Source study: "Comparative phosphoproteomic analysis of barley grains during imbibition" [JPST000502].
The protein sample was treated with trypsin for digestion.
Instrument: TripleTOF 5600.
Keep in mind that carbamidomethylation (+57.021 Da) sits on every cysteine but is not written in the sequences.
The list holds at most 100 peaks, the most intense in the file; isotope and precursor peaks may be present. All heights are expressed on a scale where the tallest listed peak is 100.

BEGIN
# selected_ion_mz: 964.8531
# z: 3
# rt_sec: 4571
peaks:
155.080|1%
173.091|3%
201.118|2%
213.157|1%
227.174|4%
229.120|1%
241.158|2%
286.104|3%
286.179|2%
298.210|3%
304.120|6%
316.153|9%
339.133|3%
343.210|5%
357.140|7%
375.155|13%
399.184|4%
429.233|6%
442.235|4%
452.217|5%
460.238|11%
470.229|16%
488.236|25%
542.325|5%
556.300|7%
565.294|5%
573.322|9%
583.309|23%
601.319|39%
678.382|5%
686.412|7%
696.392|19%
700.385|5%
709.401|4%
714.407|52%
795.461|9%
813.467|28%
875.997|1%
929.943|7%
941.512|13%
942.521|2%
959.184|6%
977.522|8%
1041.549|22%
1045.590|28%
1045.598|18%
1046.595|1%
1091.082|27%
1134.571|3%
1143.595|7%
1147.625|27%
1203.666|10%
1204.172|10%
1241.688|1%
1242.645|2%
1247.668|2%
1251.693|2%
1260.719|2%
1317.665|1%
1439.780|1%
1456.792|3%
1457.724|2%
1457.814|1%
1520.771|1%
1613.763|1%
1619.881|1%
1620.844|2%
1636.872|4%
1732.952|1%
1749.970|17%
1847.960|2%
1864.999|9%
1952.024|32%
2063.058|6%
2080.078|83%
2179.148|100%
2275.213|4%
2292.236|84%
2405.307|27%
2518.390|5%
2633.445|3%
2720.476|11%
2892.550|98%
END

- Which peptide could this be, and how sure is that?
  ATSDLLLVQSDLYTLVDGYVIRNPAR (99%)

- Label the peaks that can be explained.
  343.210 -> y3, 1045.590 -> y9, 1636.872 -> y14, 1749.970 -> y15, 1864.999 -> y16, 1952.024 -> y17, 2080.078 -> y18, 2179.148 -> y19, 2292.236 -> y20, 2405.307 -> y21, 2518.390 -> y22, 2633.445 -> y23, 2720.476 -> y24, 173.091 -> b2, 375.155 -> b4, 488.236 -> b5, 601.319 -> b6, 714.407 -> b7, 813.467 -> b8, 941.512 -> b9, 1143.595 -> b11, 1520.771 -> b14, 1732.952 -> b16, 1847.960 -> b17, 709.401 -> y6-NH3, 1241.688 -> y11-H2O, 1242.645 -> y11-NH3, 678.382 -> y12-NH3++, 1456.792 -> y13-NH3, 1619.881 -> y14-NH3, 2063.058 -> y18-NH3, 2275.213 -> y20-NH3, 155.080 -> b2-H2O, 357.140 -> b4-H2O, 470.229 -> b5-H2O, 583.309 -> b6-H2O, 696.392 -> b7-H2O, 795.461 -> b8-H2O, 460.238 -> a5, 573.322 -> a6, 686.412 -> a7, 959.184 -> parent-NH3+++, 2892.550 -> parent, 227.174 -> int. LL, 229.120 -> int. DL, 316.153 -> int. SDL, 429.233 -> int. SDLL, 942.521 -> b9 13C, 1046.595 -> y9 13C